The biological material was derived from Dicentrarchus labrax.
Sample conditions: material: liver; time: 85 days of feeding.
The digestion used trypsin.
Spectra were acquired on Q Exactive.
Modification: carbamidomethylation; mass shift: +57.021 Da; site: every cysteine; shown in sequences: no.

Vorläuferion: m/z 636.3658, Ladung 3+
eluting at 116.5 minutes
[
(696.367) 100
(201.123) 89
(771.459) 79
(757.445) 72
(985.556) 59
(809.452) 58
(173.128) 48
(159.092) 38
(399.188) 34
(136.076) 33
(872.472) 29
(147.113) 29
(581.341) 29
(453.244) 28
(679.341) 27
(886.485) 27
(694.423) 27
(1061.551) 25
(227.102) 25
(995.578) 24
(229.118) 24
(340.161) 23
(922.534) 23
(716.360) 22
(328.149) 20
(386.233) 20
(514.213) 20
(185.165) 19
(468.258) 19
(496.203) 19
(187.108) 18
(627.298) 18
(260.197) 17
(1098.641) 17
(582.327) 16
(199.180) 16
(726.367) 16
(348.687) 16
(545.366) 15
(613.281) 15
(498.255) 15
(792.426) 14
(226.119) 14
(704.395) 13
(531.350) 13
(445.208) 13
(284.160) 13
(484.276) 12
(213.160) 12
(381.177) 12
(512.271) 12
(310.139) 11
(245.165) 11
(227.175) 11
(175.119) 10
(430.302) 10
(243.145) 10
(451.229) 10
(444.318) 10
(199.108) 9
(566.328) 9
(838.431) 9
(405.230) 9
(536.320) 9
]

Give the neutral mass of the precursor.
With 1.00728 as the proton mass, (m/z − 1.00728) × 3 = 1906.076 Da.

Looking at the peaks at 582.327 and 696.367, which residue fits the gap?
Between the peaks lies a gap of 114.040, matching asparagine (N), for which the residue mass is 114.043.

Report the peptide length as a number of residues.
17 amino acid residues.

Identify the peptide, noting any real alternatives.
#1 DIKPQNLLVDPETAILK (fairly confident)
#2 DIKPQNLLLDPETAVLK (doubtful)
More than one sequence is compatible with the scan.

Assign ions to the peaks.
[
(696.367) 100 [b6]
(201.123) 89 [a2]
(771.459) 79 [y7]
(757.445) 72 [?]
(985.556) 59 [y9]
(809.452) 58 [b7]
(173.128) 48 [?]
(159.092) 38 [?]
(399.188) 34 [int PETA]
(136.076) 33 [?]
(872.472) 29 [b16-NH3^2]
(147.113) 29 [y1]
(581.341) 29 [?]
(453.244) 28 [int PQNL]
(679.341) 27 [b6-NH3]
(886.485) 27 [y8]
(694.423) 27 [?]
(1061.551) 25 [?]
(227.102) 25 [int PE]
(995.578) 24 [?]
(229.118) 24 [b2]
(340.161) 23 [int PQN]
(922.534) 23 [b8]
(716.360) 22 [?]
(328.149) 20 [int PET]
(386.233) 20 [y7^2]
(514.213) 20 [?]
(185.165) 19 [int LV-CO]
(468.258) 19 [int KPQN]
(496.203) 19 [?]
(187.108) 18 [?]
(627.298) 18 [?]
(260.197) 17 [y2]
(1098.641) 17 [y10]
(582.327) 16 [b5]
(199.180) 16 [int LL-CO]
(726.367) 16 [?]
(348.687) 16 [b6^2]
(545.366) 15 [y5]
(613.281) 15 [?]
(498.255) 15 [?]
(792.426) 14 [b7-NH3]
(226.119) 14 [int PQ]
(704.395) 13 [?]
(531.350) 13 [?]
(445.208) 13 [?]
(284.160) 13 [?]
(484.276) 12 [y9-H2O^2]
(213.160) 12 [int LV]
(381.177) 12 [?]
(512.271) 12 [int PETAI]
(310.139) 11 [int PET-H2O]
(245.165) 11 [?]
(227.175) 11 [int LL]
(175.119) 10 [?]
(430.302) 10 [?]
(243.145) 10 [?]
(451.229) 10 [?]
(444.318) 10 [y4]
(199.108) 9 [int PE-CO]
(566.328) 9 [int PQNLL]
(838.431) 9 [?]
(405.230) 9 [b7^2]
(536.320) 9 [?]
]

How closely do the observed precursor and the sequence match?
We calculate m/z 636.3665, so the error is -1.0 ppm.